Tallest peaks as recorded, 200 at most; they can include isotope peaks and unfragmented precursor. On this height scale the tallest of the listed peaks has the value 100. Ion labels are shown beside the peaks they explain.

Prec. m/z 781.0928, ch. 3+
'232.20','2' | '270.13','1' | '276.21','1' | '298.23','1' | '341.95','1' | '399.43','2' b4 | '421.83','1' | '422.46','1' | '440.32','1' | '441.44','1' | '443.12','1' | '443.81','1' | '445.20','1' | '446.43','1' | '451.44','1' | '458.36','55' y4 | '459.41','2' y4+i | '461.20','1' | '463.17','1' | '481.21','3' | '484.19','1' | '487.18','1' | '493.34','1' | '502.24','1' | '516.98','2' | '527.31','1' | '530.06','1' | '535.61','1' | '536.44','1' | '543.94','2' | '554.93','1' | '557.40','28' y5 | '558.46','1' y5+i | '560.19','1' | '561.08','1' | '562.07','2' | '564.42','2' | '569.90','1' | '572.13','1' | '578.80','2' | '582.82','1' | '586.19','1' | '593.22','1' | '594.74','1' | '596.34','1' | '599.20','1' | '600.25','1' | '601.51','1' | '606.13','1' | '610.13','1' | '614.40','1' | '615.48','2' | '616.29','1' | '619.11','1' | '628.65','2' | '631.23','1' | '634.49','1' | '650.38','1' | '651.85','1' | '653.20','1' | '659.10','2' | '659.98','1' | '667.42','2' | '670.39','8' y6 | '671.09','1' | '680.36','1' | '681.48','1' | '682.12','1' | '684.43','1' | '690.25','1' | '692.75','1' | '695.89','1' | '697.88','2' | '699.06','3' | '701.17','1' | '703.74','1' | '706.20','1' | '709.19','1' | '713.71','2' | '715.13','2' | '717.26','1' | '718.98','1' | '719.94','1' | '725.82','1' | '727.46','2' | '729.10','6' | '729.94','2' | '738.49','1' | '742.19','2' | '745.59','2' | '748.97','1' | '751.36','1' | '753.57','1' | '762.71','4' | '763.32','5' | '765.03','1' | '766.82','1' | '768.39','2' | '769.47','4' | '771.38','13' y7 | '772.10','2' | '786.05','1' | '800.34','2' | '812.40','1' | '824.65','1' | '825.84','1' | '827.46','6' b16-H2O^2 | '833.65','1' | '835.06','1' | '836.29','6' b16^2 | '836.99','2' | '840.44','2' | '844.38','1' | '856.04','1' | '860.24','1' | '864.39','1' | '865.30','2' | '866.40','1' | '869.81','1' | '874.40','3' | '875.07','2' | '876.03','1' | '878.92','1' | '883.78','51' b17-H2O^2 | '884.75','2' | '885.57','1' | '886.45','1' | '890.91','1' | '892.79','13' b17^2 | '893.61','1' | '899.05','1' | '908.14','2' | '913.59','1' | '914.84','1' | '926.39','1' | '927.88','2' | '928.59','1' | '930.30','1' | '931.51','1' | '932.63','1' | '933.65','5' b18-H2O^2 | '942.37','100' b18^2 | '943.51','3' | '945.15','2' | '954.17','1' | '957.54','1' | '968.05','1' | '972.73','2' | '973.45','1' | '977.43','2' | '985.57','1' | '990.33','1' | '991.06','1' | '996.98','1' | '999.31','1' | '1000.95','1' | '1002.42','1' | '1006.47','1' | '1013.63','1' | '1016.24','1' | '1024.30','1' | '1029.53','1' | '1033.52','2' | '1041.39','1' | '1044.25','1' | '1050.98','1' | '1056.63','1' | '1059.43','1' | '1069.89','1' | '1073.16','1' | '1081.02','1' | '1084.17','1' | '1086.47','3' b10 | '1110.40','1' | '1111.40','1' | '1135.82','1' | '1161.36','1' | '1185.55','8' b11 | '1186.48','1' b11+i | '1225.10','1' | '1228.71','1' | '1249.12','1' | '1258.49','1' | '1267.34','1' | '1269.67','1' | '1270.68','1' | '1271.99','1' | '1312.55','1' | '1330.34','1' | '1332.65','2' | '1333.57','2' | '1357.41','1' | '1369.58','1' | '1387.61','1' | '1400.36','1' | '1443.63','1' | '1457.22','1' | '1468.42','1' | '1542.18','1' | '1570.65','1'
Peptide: EIVGQSPDFIVSQGITLVPEGR
Match confidence: fairly high
Other candidates: none
Modifications: none
Matched intensity: 57%
Bonds covered: 7 of 21
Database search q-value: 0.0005
From protein: High-affinity branched-chain amino acid transport ATP-binding protein LivF (livF_1, A0A136WHC8)
Protein positions: 67-88

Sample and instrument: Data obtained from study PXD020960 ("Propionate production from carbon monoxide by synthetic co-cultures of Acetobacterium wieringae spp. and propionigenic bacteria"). The study's record names Acetobacterium wieringae and Anaerotignum neopropionicum DSM 3847. Experimental condition: strain: Acetobacterium wieringae strain JM + Anaerotignum neopropionicum DSM 3847; material: cell pellet; treatment: carbon monoxide with 20 mM acetate; medium: basal medium with 1 mM formate, 0.1 g/L yeast extract, 20 mM acetate, CO/N2/CO2 (50:30:20) headspace; time: day 15; extract: SDS lysate, in-gel trypsin digest; fraction: gel slice 3. The proteins underwent trypsin digestion. MS2 spectra: CID, acquired on LTQ Orbitrap. The fragment scans are low resolution (about ±0.5 m/z).